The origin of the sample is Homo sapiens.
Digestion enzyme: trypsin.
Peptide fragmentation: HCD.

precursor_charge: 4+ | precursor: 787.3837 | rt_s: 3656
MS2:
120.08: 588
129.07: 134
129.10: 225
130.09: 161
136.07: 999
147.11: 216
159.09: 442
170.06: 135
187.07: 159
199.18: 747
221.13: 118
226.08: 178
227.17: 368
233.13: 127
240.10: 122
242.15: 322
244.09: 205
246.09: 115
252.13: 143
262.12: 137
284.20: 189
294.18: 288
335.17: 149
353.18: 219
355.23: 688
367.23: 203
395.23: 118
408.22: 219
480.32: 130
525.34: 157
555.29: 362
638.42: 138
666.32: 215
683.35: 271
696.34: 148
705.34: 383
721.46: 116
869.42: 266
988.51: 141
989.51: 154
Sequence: IIQLGLTFMNEQGEYPPGTSTWQFNFK
Probability: 0.90
Formula: C146H212N34O42S | Precursor mass error: -5.1 ppm | Share of listed intensity explained: 85% | Order not fixed by the main ion series: L4-G5, T7-Y15, P16-T21
Assignments:
120.08	immonium F
129.10	y1-H2O
130.09	y1-NH3
136.07	immonium Y
147.11	y1
159.09	immonium W
187.07	internal GE
199.18	a2
226.08	internal NE-H2O
227.17	b2
242.15	internal IQ
244.09	internal NE
246.09	internal MN
252.13	internal PPG
262.12	internal FN
284.20	internal LGL
294.18	y2
353.18	internal PPGT
355.23	b3
408.22	y3
525.34	b5
555.29	y4
638.42	b6
666.32	y5-NH3
683.35	y5
696.34	y12-H2O 2+
705.34	y12 2+
721.46	b7-H2O
869.42	y6